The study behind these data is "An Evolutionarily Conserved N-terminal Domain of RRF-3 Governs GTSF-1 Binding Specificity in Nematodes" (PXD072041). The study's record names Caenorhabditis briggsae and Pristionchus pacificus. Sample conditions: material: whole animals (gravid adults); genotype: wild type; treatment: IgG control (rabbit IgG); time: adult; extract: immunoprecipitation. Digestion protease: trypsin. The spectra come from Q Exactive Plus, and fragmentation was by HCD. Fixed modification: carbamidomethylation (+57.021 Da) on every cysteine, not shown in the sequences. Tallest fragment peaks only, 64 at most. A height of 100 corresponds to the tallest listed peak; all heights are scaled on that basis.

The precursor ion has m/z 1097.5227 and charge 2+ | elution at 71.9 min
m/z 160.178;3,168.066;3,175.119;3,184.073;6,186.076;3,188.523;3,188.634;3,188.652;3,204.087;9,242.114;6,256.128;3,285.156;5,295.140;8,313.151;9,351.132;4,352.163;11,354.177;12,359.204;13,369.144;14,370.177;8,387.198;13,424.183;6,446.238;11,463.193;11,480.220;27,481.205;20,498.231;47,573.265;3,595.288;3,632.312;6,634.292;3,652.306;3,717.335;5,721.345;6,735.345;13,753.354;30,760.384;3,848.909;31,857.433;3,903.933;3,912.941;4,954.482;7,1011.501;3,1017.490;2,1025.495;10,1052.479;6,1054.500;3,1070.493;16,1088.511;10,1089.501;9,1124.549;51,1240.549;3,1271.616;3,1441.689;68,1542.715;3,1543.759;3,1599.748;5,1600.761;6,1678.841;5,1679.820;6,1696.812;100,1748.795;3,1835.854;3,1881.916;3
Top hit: SGPAGQPGTP(ox)GFP(ox)GPPGAWSPSR
Reliability: 0.75
Other candidates: n/a
Measured neutral mass: 2193.031 Da
Peak annotations: 175.119 is y1, 359.204 is y3, 446.238 is y4, 632.312 is y5, 760.384 is y7, 857.433 is y8, 954.482 is y9, 1011.501 is y10, 1124.549 is y11, 1271.616 is y12, 1441.689 is y14, 721.345 is y14 2+, 1599.748 is y16, 1696.812 is y17, 848.909 is y17 2+, 912.941 is y18 2+, 1881.916 is y19, 1025.495 is y21 2+, 242.114 is b3, 313.151 is b4, 370.177 is b5, 498.231 is b6, 595.288 is b7, 652.306 is b8, 753.354 is b9, 1070.493 is b12, 1240.549 is b14, 1748.795 is b19, 1835.854 is b20, 903.933 is y18-H2O 2+, 295.140 is b4-H2O, 352.163 is b5-H2O, 480.220 is b6-H2O, 481.205 is b6-NH3, 634.292 is b8-H2O, 735.345 is b9-H2O, 1052.479 is b12-H2O, 285.156 is a4, 1088.511 is precursor-H2O 2+, 256.128 is int(PGT), 354.177 is int(PAGQ), 573.265 is int(PGTP(ox)GF), 1600.761 is y16 13C